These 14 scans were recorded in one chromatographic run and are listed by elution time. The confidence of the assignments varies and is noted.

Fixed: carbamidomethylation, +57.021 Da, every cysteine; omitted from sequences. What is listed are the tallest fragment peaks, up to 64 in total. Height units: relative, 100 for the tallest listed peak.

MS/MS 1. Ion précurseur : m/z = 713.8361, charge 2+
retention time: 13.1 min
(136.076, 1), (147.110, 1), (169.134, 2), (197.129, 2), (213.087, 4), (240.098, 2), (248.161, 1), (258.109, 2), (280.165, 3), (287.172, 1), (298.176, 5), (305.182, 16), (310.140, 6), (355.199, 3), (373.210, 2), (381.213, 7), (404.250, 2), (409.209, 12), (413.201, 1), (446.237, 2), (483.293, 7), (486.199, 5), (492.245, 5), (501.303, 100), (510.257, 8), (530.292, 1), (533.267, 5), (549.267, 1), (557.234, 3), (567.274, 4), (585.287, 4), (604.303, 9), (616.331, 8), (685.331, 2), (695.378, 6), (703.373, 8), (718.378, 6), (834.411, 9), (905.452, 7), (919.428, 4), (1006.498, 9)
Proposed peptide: EQYTAMVASGNQK
Posterior probability: 0.99
Also possible: none
PTMs: none | Molecular formula: C59H95N17O22S
Matched peaks: 147.11 is y1; 446.24 is y4; 533.27 is y5; 604.30 is y6; 703.37 is y7; 834.41 is y8; 905.45 is y9; 1006.50 is y10; 585.29 is y11^2+; 258.11 is b2; 240.10 is b2-H2O; 136.08 is immonium Y

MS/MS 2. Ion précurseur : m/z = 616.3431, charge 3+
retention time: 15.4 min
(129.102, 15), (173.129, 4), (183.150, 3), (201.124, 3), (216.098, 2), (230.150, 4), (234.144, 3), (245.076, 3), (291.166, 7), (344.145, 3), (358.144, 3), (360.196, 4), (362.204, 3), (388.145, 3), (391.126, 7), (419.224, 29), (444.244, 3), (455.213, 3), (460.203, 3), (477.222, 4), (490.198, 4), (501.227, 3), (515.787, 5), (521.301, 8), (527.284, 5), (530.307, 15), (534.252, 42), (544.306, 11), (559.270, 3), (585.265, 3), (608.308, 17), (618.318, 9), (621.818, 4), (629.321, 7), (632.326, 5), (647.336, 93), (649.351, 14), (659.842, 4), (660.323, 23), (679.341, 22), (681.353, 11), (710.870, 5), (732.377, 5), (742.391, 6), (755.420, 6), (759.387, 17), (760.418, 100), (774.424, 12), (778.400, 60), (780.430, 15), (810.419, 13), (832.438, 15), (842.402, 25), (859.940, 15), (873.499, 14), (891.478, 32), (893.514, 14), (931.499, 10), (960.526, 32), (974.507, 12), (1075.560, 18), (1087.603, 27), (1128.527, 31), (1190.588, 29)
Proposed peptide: KVTVTKDDSIILDGAGSK
Posterior probability: 0.99
Also possible: none
PTMs: none | Molecular formula: C79H139N21O29
Matched peaks: 234.14 is y2; 291.17 is y3; 362.20 is y4; 419.22 is y5; 534.25 is y6; 647.34 is y7; 760.42 is y8; 873.50 is y9; 960.53 is y10; 1075.56 is y11; 1190.59 is y12; 659.84 is y13^2+; 810.42 is y16^2+; 444.24 is b8^2+; 974.51 is b9; 1087.60 is b10; 544.31 is b10^2+; 129.10 is y1-H2O; 629.32 is y7-H2O; 755.42 is b7-NH3; 173.13 is int(VT-CO); 201.12 is int(VT); 216.10 is int(AGS); 230.15 is int(TK); 460.20 is int(TKDD)

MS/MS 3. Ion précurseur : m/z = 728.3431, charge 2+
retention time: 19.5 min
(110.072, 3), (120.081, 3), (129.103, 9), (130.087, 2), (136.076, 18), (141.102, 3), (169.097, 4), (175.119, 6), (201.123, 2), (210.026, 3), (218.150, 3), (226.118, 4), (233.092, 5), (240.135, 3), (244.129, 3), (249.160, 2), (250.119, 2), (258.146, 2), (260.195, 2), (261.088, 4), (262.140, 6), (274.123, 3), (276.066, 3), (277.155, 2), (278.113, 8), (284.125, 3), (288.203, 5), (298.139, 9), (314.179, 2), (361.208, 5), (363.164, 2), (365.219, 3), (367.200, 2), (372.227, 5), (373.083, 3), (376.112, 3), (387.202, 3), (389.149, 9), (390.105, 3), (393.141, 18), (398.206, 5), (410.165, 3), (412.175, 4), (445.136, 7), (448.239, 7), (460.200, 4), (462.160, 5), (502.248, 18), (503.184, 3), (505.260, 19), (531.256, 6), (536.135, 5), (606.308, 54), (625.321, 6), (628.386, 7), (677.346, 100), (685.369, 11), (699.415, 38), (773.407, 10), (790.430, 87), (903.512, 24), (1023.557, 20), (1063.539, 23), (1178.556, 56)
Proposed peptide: YNDCLIATGSVDK
Posterior probability: 0.99
Also possible: none
PTMs: only the fixed ones | Molecular formula: C61H98N16O23S
Matched peaks: 262.14 is y2; 361.21 is y3; 448.24 is y4; 505.26 is y5; 606.31 is y6; 677.35 is y7; 790.43 is y8; 903.51 is y9; 1063.54 is y10; 278.11 is b2; 393.14 is b3; 129.10 is y1-H2O; 130.09 is y1-NH3; 244.13 is y2-H2O; 773.41 is y8-NH3; 387.20 is y8-NH3^2+; 261.09 is b2-NH3; 376.11 is b3-NH3; 250.12 is a2; 274.12 is int(CL); 276.07 is int(DC); 389.15 is int(DCL); 390.11 is int(NDC); 136.08 is immonium Y

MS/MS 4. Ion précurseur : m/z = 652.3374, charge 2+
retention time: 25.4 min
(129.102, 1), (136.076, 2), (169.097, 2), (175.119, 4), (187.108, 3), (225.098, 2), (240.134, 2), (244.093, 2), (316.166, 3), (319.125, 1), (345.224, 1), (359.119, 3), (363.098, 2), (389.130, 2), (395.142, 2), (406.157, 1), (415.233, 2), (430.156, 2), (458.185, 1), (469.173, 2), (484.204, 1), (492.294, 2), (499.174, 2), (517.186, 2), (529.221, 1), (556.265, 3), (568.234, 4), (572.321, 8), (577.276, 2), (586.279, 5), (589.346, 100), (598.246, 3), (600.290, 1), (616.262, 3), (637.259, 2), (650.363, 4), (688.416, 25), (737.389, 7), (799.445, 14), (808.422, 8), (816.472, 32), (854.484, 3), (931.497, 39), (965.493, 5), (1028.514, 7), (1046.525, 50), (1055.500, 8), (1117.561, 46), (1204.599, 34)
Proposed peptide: VSADDQVPFAVR
Posterior probability: 0.99
Also possible: none
PTMs: none | Molecular formula: C57H90N16O19
Matched peaks: 175.12 is y1; 345.22 is y3; 492.29 is y4; 589.35 is y5; 688.42 is y6; 816.47 is y7; 931.50 is y8; 1046.53 is y9; 1117.56 is y10; 1204.60 is y11; 187.11 is b2; 616.26 is b6; 572.32 is y5-NH3; 799.45 is y7-NH3; 1028.51 is y9-H2O; 169.10 is b2-H2O; 240.13 is b3-H2O; 598.25 is b6-H2O; 244.09 is int(DQ); 316.17 is int(PFA); 359.12 is int(DDQ); 389.13 is int(SADD); 415.23 is int(VPFA); 430.16 is int(ADDQ); 458.19 is int(DDQV)

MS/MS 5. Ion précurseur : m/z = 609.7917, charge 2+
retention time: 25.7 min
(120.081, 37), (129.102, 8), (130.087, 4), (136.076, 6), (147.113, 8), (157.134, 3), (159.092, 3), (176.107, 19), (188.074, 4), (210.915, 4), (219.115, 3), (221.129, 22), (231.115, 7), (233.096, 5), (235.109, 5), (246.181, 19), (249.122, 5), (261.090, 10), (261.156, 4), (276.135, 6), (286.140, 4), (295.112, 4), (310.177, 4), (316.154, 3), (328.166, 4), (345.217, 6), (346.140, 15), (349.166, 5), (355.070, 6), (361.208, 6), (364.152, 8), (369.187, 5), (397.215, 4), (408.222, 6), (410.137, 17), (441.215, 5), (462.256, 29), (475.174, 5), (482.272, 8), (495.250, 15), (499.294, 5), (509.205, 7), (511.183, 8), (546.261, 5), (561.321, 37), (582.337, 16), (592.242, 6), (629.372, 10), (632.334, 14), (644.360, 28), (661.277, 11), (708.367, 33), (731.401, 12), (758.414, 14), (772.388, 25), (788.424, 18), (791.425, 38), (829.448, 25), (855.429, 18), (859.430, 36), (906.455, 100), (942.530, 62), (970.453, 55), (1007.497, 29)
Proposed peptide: FTDFM[+15.9949]VTDVK
Posterior probability: 0.99
Also possible: none
PTMs: oxidation on M5 | Molecular formula: C55H83N11O18S
Matched peaks: 147.11 is y1; 246.18 is y2; 361.21 is y3; 462.26 is y4; 561.32 is y5; 708.37 is y6; 855.43 is y7; 970.45 is y8; 249.12 is b2; 364.15 is b3; 129.10 is y1-H2O; 130.09 is y1-NH3; 644.36 is y6-CH4SO; 791.43 is y7-CH4SO; 906.46 is y8-CH4SO; 231.12 is b2-H2O; 346.14 is b3-H2O; 221.13 is a2; 410.14 is int(DFM[+15.9949]); 509.21 is int(DFM[+15.9949]V); 511.18 is int(TDFM[+15.9949]); 120.08 is immonium F

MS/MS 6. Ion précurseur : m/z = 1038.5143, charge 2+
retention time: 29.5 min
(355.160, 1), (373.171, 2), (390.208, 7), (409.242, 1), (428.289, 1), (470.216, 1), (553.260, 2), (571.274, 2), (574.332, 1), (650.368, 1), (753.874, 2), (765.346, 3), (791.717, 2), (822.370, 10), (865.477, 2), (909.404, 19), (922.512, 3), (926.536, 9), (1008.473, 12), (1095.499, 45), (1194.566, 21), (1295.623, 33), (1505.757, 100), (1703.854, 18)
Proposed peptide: VASDPTPLTVSVSGPYDGSAR
Posterior probability: 0.99
Also possible: none
PTMs: none | Molecular formula: C89H142N24O33
Matched peaks: 390.21 is y4; 765.35 is y7; 822.37 is y8; 909.40 is y9; 1008.47 is y10; 1095.50 is y11; 1194.57 is y12; 1295.62 is y13; 1505.76 is y15; 1703.85 is y17; 373.17 is b4; 470.22 is b5; 571.27 is b6; 355.16 is b4-H2O; 553.26 is b6-H2O; 409.24 is int(PTPL)

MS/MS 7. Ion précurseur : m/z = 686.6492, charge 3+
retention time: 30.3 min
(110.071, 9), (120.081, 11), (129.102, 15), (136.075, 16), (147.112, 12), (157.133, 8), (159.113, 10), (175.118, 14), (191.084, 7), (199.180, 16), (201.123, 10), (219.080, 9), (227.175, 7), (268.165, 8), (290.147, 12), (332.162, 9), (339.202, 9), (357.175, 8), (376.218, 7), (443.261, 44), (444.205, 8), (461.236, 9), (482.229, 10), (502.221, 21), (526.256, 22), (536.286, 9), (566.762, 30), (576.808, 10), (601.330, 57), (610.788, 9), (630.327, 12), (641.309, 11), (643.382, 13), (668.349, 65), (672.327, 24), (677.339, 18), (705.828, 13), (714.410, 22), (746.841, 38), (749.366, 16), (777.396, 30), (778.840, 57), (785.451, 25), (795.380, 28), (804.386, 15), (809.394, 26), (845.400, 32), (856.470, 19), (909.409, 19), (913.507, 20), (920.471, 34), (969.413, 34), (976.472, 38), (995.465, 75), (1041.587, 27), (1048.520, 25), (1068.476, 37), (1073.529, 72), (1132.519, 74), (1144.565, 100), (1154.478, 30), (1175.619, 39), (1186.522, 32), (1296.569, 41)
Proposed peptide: SVCTSINEVVCHGIPDDR
Posterior probability: 0.90
Also possible: none
PTMs: only the fixed ones | Molecular formula: C83H136N26O31S2
Matched peaks: 175.12 is y1; 290.15 is y2; 502.22 is y4; 672.33 is y6; 809.39 is y7; 969.41 is y8; 1068.48 is y9; 705.83 is y12^2+; 159.11 is a2; 110.07 is immonium H

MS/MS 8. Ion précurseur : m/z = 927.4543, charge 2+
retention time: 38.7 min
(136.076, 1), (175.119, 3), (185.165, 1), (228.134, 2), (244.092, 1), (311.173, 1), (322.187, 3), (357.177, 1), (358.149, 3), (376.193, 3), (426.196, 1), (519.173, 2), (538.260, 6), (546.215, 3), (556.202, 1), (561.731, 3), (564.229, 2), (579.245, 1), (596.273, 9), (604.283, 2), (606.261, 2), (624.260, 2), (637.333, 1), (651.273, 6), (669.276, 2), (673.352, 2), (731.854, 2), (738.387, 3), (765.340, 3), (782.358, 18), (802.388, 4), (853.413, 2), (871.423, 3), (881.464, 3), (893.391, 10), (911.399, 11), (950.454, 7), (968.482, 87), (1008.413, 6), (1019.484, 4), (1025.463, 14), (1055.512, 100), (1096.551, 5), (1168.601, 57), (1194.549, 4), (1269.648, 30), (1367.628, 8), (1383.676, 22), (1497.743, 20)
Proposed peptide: INENNTLSPSFVSEFR
Posterior probability: 0.99
Also possible: none
PTMs: none | Molecular formula: C81H124N22O28
Matched peaks: 175.12 is y1; 322.19 is y2; 538.26 is y4; 637.33 is y5; 871.42 is y7; 968.48 is y8; 1055.51 is y9; 1168.60 is y10; 1269.65 is y11; 1383.68 is y12; 1497.74 is y13; 228.13 is b2; 357.18 is b3; 853.41 is y7-H2O; 669.28 is b6-NH3; 782.36 is b7-NH3; 244.09 is int(NE)

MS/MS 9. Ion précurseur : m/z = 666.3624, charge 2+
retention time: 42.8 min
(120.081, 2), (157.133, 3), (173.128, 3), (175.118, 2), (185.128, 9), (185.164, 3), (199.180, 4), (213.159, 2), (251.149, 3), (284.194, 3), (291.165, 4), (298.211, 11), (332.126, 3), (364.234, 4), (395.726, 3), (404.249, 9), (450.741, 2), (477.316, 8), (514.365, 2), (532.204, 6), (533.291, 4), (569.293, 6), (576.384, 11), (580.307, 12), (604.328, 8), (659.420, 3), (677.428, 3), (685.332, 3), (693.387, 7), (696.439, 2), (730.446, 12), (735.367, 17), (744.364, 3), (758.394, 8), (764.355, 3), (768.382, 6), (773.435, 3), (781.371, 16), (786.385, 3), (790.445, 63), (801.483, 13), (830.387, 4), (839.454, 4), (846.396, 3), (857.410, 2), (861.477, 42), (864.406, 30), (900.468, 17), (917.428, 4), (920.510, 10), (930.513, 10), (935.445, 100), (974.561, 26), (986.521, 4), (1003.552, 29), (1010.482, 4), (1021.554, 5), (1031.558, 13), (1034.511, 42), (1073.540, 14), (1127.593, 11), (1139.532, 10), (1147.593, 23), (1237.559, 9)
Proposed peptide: LALVAEMAEIGSK
Posterior probability: 0.99
Also possible: none
PTMs: none | Molecular formula: C58H102N14O19S
Matched peaks: 291.17 is y3; 404.25 is y4; 533.29 is y5; 604.33 is y6; 735.37 is y7; 864.41 is y8; 935.45 is y9; 1034.51 is y10; 1147.59 is y11; 185.13 is b2; 298.21 is b3; 846.40 is y8-H2O; 917.43 is y9-H2O; 157.13 is a2; 284.19 is int(ALV); 332.13 is int(AEM)

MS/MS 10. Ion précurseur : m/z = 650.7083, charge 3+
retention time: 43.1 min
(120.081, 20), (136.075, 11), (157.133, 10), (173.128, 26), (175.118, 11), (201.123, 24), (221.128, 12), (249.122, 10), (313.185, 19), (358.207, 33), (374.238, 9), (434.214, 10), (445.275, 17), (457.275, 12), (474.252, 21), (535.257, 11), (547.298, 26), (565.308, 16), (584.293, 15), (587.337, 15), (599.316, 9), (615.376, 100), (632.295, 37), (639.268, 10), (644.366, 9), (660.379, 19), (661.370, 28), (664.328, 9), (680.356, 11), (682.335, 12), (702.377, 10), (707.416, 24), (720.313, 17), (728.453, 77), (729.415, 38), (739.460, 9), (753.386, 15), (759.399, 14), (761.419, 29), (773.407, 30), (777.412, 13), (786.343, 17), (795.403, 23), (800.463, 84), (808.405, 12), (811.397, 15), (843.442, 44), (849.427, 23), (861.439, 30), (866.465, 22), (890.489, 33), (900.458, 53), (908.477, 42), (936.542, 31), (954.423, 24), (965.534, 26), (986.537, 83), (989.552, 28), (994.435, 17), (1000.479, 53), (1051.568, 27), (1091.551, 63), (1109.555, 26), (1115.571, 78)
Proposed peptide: FTPQHALLGGSLIGIAAVGK
Posterior probability: 0.90
Also possible: none
PTMs: none | Molecular formula: C90H148N24O24
Matched peaks: 374.24 is y4; 445.28 is y5; 615.38 is y7; 728.45 is y8; 249.12 is b2; 682.34 is b6; 795.40 is b7; 965.53 is b9; 1109.56 is b11; 664.33 is b6-H2O; 777.41 is b7-H2O; 890.49 is b8-H2O; 474.25 is b9-H2O^2+; 1091.55 is b11-H2O; 221.13 is a2; 313.19 is int(GIAA); 434.21 is int(PQHA); 547.30 is int(PQHAL); 660.38 is int(PQHALL); 120.08 is immonium F

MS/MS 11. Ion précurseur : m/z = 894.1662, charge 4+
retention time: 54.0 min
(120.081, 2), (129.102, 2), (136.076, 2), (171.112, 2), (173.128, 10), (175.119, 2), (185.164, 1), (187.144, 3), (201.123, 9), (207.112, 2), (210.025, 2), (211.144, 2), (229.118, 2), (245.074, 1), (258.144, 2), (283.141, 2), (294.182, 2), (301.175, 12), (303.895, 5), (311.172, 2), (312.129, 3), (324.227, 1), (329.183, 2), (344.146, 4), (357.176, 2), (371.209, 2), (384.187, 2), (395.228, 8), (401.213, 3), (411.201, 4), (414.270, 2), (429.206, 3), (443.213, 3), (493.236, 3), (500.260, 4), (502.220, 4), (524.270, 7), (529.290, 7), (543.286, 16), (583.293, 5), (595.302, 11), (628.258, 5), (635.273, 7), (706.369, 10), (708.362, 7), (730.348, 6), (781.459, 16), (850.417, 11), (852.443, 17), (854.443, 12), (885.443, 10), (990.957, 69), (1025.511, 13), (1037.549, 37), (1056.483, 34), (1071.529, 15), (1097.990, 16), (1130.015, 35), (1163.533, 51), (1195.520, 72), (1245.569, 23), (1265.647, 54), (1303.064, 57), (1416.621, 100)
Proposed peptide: SLIGANSVVEDVMM[+15.9949]MGSDFYEKEEDRPNLPGK
Posterior probability: 0.75
Also possible: SLIGANSVVEDVM[+15.9949]MMGSDFYEKEEDRPNLPGK - 0.10; SLIGANSVVEDVMMM[+15.9949]GSDFYEKEEDRPNLPGK - 0.05
The peaks do not settle the modification site.
Matched peaks (best match): 414.27 is y4; 781.46 is y7; 706.37 is y12^2+; 990.96 is y17^2+; 1056.48 is y18^2+; 1130.02 is y19^2+; 1195.52 is y20^2+; 1416.62 is y24^2+; 201.12 is b2; 129.10 is y1-H2O; 1265.65 is y11-NH3; 173.13 is a2; 171.11 is int(IG); 211.14 is int(LP); 229.12 is int(VE); 245.07 is int(ED); 258.14 is int(EK); 344.15 is int(VED); 443.21 is int(VVED); 120.08 is immonium F; 136.08 is immonium Y

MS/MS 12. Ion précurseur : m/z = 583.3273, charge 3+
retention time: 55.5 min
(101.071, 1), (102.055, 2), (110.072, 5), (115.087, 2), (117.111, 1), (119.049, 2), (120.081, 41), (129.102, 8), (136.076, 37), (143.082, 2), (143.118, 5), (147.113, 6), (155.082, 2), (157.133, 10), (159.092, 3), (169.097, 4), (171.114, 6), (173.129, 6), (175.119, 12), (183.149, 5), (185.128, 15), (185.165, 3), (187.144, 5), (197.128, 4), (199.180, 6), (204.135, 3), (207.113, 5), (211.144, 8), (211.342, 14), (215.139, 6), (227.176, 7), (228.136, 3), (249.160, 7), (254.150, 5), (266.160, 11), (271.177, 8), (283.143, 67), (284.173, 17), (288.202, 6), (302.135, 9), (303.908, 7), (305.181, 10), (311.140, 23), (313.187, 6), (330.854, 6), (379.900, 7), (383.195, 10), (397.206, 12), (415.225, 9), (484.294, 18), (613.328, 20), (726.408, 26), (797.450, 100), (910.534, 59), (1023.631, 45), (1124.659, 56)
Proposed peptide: FYIAETLLAIESIHK
Posterior probability: 0.99
Also possible: none
PTMs: none | Molecular formula: C83H130N18O23
Matched peaks: 147.11 is y1; 284.17 is y2; 484.29 is y4; 613.33 is y5; 726.41 is y6; 797.45 is y7; 910.53 is y8; 1023.63 is y9; 1124.66 is y10; 311.14 is b2; 129.10 is y1-H2O; 266.16 is y2-H2O; 283.14 is a2; 157.13 is int(IA-CO); 185.13 is int(IA); 187.14 is int(TL-CO); 197.13 is int(TL-H2O); 199.18 is int(LL-CO); 215.14 is int(TL); 227.18 is int(LL); 302.14 is int(AET); 102.06 is immonium E; 110.07 is immonium H; 120.08 is immonium F; 136.08 is immonium Y

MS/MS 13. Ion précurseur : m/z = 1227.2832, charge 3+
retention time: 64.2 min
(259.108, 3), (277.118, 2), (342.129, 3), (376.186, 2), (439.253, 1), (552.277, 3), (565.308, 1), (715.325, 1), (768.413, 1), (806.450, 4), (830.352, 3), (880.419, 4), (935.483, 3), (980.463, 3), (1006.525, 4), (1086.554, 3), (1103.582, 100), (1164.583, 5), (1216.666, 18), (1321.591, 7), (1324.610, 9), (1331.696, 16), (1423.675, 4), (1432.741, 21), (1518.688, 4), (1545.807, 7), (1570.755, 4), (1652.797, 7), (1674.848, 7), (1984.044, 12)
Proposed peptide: [+42.0106]-SFVPDEPLYDFDKTPVIEITDIPAEQIQYVR
Posterior probability: 0.90
Also possible: none
PTMs: acetylation on the N-terminus | Molecular formula: C170H255N37O54
Matched peaks: 565.31 is y4; 806.45 is y6; 935.48 is y7; 1006.53 is y8; 1103.58 is y9; 1216.67 is y10; 1331.70 is y11; 1432.74 is y12; 1545.81 is y13; 1674.85 is y14; 277.12 is b2; 376.19 is b3; 1086.55 is y9-NH3; 259.11 is b2-H2O; 342.13 is int(PDE); 439.25 is int(PVIE); 715.33 is int(PDEPLY)

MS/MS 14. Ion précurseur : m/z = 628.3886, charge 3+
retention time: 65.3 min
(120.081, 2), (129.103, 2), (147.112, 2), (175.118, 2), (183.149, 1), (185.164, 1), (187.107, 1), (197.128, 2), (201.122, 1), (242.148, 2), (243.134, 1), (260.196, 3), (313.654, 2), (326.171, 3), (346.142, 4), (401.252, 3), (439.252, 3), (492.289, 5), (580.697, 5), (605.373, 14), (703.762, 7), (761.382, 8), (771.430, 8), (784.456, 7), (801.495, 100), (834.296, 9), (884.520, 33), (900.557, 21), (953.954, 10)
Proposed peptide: GFKPLDILVVPVIGIFR
Posterior probability: 0.90
Also possible: none
PTMs: none | Molecular formula: C93H151N21O20
Matched peaks: 175.12 is y1; 492.29 is y4; 605.37 is y5; 801.50 is y7; 401.25 is y7^2+; 900.56 is y8; 771.43 is b7; 884.52 is b8; 784.46 is y7-NH3; 197.13 is int(VP); 326.17 is int(PLD); 439.25 is int(PLDI); 120.08 is immonium F

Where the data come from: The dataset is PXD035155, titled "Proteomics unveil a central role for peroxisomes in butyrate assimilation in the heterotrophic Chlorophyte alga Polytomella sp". The origin of the sample is Polytomella sp. SAG 198.80. Sample conditions: strain: SAG 198.80; material: cells; medium: HBP medium with butyrate (1 gC/L); time: exponential growth phase. Peptides were produced with trypsin as the protease. Mass spectrometer: Q Exactive HF.